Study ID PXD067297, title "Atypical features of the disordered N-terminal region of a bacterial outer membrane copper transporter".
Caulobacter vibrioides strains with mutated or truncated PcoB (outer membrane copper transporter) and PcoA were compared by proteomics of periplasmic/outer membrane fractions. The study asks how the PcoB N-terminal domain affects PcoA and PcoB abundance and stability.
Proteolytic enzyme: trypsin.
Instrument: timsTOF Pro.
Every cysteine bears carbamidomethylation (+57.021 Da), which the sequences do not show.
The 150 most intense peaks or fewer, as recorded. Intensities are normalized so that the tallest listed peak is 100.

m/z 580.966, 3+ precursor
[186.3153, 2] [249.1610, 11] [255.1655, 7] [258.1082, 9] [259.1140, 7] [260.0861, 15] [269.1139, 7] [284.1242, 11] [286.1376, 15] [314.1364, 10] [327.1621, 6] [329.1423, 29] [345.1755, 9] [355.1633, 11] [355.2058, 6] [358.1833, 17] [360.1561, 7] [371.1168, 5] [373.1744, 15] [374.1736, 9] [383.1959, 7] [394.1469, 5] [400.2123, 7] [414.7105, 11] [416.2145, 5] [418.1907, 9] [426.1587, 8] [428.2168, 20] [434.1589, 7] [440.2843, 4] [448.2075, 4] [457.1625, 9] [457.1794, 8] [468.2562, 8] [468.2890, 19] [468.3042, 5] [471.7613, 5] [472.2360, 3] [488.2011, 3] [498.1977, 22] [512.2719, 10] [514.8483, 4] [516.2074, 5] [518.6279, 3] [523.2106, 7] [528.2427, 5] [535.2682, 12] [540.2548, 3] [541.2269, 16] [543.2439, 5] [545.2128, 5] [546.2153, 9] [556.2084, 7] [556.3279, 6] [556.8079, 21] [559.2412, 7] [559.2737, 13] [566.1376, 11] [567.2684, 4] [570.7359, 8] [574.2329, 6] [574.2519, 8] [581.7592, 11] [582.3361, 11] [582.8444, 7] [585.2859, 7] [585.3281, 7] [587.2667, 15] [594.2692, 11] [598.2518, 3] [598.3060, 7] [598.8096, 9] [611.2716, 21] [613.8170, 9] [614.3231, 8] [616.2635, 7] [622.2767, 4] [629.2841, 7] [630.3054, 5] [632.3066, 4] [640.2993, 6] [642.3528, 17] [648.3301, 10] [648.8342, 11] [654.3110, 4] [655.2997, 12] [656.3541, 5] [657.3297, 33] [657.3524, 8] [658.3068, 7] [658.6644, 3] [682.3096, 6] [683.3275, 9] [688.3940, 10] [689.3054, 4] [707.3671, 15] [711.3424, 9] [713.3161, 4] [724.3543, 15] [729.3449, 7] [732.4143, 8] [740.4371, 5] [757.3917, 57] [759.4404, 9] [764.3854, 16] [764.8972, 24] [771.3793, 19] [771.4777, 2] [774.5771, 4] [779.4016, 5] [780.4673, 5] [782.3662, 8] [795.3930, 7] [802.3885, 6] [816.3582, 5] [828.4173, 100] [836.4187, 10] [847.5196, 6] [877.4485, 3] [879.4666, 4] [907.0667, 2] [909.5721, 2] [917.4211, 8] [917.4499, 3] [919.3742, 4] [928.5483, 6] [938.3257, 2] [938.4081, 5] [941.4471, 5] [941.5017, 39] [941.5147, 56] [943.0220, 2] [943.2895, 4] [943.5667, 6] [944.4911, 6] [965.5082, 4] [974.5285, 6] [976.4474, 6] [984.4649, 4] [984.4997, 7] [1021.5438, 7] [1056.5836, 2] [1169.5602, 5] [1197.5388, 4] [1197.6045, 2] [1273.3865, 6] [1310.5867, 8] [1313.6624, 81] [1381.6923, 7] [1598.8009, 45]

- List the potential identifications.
  AAADVSDGLLADSSHIAK
How sure: near certain

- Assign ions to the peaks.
  828.4173 [y8], 1313.6624 [y13], 757.3917 [y7], 1598.8009 [y16], 941.5017 [y9], 657.3297 [y13(2+)], 329.1423 [b4], 428.2168 [b5], 468.2890 [y4], 642.3528 [y6], 764.3854 [y15(2+)], 260.0861 [int(SDG)], 286.1376 [int(ADV)], 414.7105 [y8(2+)], 648.8342 [y13-NH3(2+)], 648.3301 [y13-H2O(2+)], 258.1082 [int(AAD)], 613.8170 [y12(2+)], 614.3231 [y12(2+)+i], 782.3662 [b9-H2O], 984.4997 [b11]

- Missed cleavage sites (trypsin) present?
  No, none.

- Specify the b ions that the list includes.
  b4, b5 and b11.

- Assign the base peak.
  m/z 828.4173 = y8; the last 8 residues (ADSSHIAK), charge 1+.